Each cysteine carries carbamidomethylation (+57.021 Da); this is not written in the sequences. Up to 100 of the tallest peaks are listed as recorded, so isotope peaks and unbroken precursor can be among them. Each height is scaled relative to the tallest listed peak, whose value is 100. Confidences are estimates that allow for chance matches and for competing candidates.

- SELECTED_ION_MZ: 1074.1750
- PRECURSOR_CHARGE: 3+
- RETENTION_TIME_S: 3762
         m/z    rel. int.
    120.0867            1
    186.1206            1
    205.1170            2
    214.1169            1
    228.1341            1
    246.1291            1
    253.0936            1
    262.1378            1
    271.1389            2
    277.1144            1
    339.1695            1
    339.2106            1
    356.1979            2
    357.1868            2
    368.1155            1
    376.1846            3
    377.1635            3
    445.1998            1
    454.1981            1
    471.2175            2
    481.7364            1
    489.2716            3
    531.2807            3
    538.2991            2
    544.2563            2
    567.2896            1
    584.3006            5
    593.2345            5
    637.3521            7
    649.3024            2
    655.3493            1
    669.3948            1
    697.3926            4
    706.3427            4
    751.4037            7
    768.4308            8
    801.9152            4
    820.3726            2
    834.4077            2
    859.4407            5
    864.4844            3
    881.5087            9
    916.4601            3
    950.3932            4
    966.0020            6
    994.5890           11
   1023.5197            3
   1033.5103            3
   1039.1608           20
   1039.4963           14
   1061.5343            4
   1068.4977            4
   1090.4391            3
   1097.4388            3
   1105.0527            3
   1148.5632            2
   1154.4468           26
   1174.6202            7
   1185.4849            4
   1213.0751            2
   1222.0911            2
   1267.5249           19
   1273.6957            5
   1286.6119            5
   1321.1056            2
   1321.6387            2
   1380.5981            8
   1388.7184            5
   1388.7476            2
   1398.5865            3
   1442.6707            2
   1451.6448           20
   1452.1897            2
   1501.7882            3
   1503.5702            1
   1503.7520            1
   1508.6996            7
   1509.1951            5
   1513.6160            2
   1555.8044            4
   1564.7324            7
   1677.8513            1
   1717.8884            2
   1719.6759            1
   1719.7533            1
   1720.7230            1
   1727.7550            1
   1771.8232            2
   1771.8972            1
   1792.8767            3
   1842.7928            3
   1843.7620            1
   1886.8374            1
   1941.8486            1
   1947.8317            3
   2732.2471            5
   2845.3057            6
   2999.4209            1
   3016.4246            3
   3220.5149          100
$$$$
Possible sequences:
- DHDKPIQQVLVDLTDGGVDYSFECIGNVS, leaning, 75%
- DHDKPIQQVIVDLTDGGVDYSFECIGNVS, doubtful, 20%
Assigned peaks, taking the likeliest candidate: 205.12 = y2; 214.12 = internal GGV; 253.09 = b2; 271.14 = internal GNV; 368.12 = b3; 376.18 = y4; 481.74 = b8^2; 489.27 = y5; 531.28 = b9^2; 637.35 = b11^2; 649.30 = y6; 706.34 = b6; 751.40 = b13^2; 801.92 = b14^2; 834.41 = b7; 859.44 = b15^2; 916.46 = b17^2; 966.00 = b18^2; 1023.52 = b19^2; 1061.53 = b9; 1068.50 = parent-17^3; 1105.05 = b20^2; 1148.56 = b21^2; 1174.62 = b10; 1213.08 = b22-18^2; 1222.09 = b22^2; 1273.70 = b11; 1286.61 = b23^2; 1388.72 = b12; 1442.67 = b26-18^2; 1501.79 = b13; 1508.70 = b27^2; 1509.20 = b27^2 isotope; 1717.89 = b15; 1947.83 = y18; 2732.25 = b24; 2845.31 = b25; 2999.42 = b27-17; 3016.42 = b27; 3220.51 = parent

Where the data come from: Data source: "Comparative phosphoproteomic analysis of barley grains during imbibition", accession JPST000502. The study asks how after-ripening, which reduces grain dormancy, changes phosphosignaling in barley embryos during water imbibition. Freshly harvested and after-ripened half-grains were imbibed for 0, 1, 3 and 10 h, and the phosphoproteomes of the dissected embryos were compared. Sample details: organism: Hordeum vulgare; strain: Golden Promise; material: embryo; extract: phosphopeptide enrichment (HAMMOC, titania). Protease used: trypsin. The instrument used was TripleTOF 5600.